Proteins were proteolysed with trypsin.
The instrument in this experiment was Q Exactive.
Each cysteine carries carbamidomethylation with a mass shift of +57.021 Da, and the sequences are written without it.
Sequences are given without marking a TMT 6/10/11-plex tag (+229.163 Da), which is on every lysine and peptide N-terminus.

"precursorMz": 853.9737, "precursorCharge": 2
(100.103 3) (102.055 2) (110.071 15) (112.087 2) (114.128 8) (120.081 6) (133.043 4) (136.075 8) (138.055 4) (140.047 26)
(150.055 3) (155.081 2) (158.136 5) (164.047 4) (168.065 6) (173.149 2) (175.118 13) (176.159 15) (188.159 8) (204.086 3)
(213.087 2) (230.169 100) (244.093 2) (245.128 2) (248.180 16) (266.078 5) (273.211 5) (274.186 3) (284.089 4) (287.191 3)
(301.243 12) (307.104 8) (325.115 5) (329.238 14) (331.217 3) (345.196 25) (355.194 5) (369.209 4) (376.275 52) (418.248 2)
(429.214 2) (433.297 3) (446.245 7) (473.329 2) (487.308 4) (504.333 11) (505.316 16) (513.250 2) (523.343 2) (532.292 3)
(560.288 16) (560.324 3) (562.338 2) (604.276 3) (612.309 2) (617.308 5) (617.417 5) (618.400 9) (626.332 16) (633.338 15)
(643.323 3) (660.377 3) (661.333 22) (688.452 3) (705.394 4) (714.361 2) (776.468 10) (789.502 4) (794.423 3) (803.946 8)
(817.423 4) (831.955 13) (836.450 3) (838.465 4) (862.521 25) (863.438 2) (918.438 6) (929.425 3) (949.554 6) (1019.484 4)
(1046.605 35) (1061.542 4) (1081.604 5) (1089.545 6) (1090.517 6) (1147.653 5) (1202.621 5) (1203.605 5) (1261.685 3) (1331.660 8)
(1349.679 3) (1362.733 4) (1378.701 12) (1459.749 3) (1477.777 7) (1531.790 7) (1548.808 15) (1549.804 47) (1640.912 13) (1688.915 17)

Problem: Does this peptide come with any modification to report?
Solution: No, none to report.

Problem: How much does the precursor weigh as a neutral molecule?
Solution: That works out to 1705.933 Da: (m/z − 1.00728) × 2.

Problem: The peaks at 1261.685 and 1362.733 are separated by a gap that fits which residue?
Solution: A residue mass of 101.048, that of threonine (T), matches the observed gap of 101.048.

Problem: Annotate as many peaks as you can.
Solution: 376.28 -> y1, 505.32 -> y2, 618.40 -> y3, 862.52 -> y5, 949.55 -> y6, 1046.61 -> y7, 1147.65 -> y8, 1261.69 -> y9, 1362.73 -> y10, 345.20 -> b1, 446.25 -> b2, 560.29 -> b3, 661.33 -> b4, 1089.55 -> b8, 1202.62 -> b9, 1331.66 -> b10, 487.31 -> y2-H2O, 643.32 -> b4-H2O, 418.25 -> a2, 532.29 -> a3, 633.34 -> a4, 1061.54 -> a8, 429.21 -> int(PSPF), 102.06 -> immonium E, 120.08 -> immonium F, 230.17 -> tag ion

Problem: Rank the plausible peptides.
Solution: DTNTPSPFIEK [0.99]